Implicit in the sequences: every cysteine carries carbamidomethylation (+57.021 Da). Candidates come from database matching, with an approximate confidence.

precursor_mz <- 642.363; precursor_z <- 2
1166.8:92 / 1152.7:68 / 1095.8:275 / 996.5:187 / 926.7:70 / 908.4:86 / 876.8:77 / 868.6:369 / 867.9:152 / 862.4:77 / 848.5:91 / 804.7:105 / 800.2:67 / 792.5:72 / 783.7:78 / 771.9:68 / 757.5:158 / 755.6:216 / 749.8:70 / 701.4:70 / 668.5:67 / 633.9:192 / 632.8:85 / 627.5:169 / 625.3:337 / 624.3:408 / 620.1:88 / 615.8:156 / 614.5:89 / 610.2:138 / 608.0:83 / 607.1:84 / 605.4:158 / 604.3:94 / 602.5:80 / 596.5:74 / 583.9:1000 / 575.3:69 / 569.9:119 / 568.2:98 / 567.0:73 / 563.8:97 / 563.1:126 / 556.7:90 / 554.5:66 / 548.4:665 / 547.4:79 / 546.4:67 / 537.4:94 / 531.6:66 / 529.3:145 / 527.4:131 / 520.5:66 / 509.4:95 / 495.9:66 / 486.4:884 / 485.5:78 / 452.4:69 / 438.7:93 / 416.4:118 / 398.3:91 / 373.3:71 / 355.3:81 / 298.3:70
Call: LDIGQDLIQVAV
Estimated confidence: 99%
Formula: C57H98N14O19 | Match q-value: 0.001 | Cleavage: one end was not made by the enzyme
Marked peaks:
1166.8:92 = b11 / 1152.7:68 = y11-H2O / 1095.8:275 = b10 / 996.5:187 = b9 / 926.7:70 = unassigned / 908.4:86 = unassigned / 876.8:77 = unassigned / 868.6:369 = b8 / 867.9:152 = unassigned / 862.4:77 = unassigned / 848.5:91 = unassigned / 804.7:105 = unassigned / 800.2:67 = unassigned / 792.5:72 = unassigned / 783.7:78 = unassigned / 771.9:68 = unassigned / 757.5:158 = y7 / 755.6:216 = b7 / 749.8:70 = unassigned / 701.4:70 = unassigned / 668.5:67 = unassigned / 633.9:192 = unassigned / 632.8:85 = unassigned / 627.5:169 = unassigned / 625.3:337 = unassigned / 624.3:408 = b6-H2O / 620.1:88 = unassigned / 615.8:156 = unassigned / 614.5:89 = unassigned / 610.2:138 = unassigned / 608.0:83 = unassigned / 607.1:84 = unassigned / 605.4:158 = unassigned / 604.3:94 = unassigned / 602.5:80 = unassigned / 596.5:74 = unassigned / 583.9:1000 = unassigned / 575.3:69 = unassigned / 569.9:119 = unassigned / 568.2:98 = unassigned / 567.0:73 = unassigned / 563.8:97 = unassigned / 563.1:126 = unassigned / 556.7:90 = unassigned / 554.5:66 = unassigned / 548.4:665 = unassigned / 547.4:79 = unassigned / 546.4:67 = unassigned / 537.4:94 = unassigned / 531.6:66 = unassigned / 529.3:145 = y5 / 527.4:131 = b5 / 520.5:66 = unassigned / 509.4:95 = b5-H2O / 495.9:66 = unassigned / 486.4:884 = unassigned / 485.5:78 = unassigned / 452.4:69 = unassigned / 438.7:93 = unassigned / 416.4:118 = y4 / 398.3:91 = y4-H2O / 373.3:71 = unassigned / 355.3:81 = unassigned / 298.3:70 = unassigned

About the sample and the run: Species sampled: Sus scrofa domesticus. Conditions of this sample: material: decellularized breast fatty tissue extracellular matrix. Proteins were proteolysed with trypsin. Data acquired on LTQ Orbitrap Elite. Fragment tolerance: 0.5 m/z.